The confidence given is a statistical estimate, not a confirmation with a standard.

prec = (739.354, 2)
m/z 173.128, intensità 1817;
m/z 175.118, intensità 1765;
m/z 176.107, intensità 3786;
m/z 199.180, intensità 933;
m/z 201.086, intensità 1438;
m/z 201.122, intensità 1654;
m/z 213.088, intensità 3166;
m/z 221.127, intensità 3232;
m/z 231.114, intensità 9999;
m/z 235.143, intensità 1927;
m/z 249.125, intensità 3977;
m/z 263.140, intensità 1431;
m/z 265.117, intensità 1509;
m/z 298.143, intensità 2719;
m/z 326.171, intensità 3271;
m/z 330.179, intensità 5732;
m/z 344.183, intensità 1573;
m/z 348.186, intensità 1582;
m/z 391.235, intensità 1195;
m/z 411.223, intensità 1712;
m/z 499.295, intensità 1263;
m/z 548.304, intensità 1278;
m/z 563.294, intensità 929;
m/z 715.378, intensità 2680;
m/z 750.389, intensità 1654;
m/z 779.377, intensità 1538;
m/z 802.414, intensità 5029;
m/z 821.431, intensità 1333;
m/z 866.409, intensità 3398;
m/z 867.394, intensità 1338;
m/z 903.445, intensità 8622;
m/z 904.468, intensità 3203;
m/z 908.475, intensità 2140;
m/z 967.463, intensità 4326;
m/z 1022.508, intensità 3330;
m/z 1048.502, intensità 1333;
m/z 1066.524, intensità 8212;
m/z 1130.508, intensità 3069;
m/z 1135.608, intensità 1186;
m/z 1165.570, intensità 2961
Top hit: FTVYTSSELQM[+15.9949]R (high)
Modifications: oxidation on M11
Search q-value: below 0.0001
Precursor neutral mass: 1476.693 Da
Order not shown by the fragments: F1-T2, S7-E8, L9-M11
Ion assignments:
m/z 175.118: y1
m/z 563.294: y4
m/z 779.377: y6
m/z 866.409: y7
m/z 967.463: y8
m/z 1130.508: y9
m/z 249.125: b2
m/z 348.186: b3
m/z 499.295: y4-CH4SO
m/z 715.378: y6-CH4SO
m/z 1066.524: y9-CH4SO
m/z 231.114: b2-H2O
m/z 330.179: b3-H2O
m/z 221.127: a2
Another precursor seems to contribute: ETLLNSATTSLNSK/2 at m/z 739.89, with b3 344.183, y5 548.304, y8 821.431, y9 908.475, y10 1022.508

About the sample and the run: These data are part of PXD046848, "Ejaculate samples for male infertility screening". Source species: Homo sapiens. Sample details: material: spermatozoa; clinical group: healthy normozoospermic fertile. Proteolysis was carried out with trypsin. Instrument: Q Exactive HF.